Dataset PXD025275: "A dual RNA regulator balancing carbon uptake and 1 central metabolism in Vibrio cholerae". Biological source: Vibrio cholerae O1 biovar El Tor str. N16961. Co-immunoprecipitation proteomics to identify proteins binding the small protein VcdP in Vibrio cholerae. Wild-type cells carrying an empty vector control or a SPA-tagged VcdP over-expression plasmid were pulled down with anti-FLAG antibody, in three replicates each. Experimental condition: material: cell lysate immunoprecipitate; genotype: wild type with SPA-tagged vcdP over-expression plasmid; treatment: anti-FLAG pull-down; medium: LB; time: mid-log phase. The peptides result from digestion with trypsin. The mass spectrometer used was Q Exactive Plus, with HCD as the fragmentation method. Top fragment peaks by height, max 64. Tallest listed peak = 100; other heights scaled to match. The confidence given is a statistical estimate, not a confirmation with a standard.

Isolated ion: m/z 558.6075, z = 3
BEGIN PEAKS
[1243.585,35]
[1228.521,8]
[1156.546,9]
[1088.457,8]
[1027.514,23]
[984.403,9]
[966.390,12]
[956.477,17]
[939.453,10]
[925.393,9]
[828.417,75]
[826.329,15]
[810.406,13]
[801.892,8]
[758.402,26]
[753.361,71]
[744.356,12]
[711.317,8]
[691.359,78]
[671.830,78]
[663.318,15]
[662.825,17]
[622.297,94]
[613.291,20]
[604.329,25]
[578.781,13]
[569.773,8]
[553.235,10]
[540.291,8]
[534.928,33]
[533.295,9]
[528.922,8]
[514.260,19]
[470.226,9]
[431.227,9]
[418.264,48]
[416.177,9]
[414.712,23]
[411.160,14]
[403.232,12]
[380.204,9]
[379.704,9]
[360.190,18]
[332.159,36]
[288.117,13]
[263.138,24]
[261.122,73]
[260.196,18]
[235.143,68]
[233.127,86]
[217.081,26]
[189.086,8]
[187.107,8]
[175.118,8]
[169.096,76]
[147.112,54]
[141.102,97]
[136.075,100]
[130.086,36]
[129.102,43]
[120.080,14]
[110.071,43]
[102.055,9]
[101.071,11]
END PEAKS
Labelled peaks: Y immonium = 136.075; a2+ = 141.102; y12++ = 622.297; internal PY-CO = 233.127; y13++ = 671.830; y7+ = 691.359; b2+ = 169.096; y8+ = 828.417; internal PY = 261.122; y14++ = 753.361; internal YV-CO = 235.143; y1+ = 147.112; y4+ = 418.264; H immonium = 110.071; y1-H2O+ = 129.102; b3+ = 332.159; y1-NH3+ = 130.086; y12+ = 1243.585; y15+++ = 534.928; internal SE = 217.081; y6+ = 604.329; internal YV = 263.138; y10+ = 1027.514; y8++ = 414.712; y12-H2O++ = 613.291; y10++ = 514.260; internal PYV = 360.190; y2+ = 260.196; y9+ = 956.477; y13-H2O++ = 662.825; y13-NH3++ = 663.318; internal HSAD = 411.160; y11++ = 578.781; internal SEA = 288.117; y8-H2O+ = 810.406; a4+ = 403.232; y14-H2O++ = 744.356; Q immonium = 101.071; y9-NH3+ = 939.453; y11+ = 1156.546; E immonium = 102.055; y5+ = 533.295; b4+ = 431.227; y9-NH3++ = 470.226; internal SEAQ = 416.177; y15++ = 801.892; y11-H2O++ = 569.773; internal VS = 187.107; internal SE-CO = 189.086
Best candidate: APYVSEAQHSADGTIK 0.99
Chemical formula: C72H112N20O26; Matched intensity: 91%; Bond coverage: 14 of 15; Source protein: Dual-specificity RNA methyltransferase RlmN (rlmN, Q9KTX3); Protein's organism: Vibrio cholerae; Residues the ladder does not order: G13-T14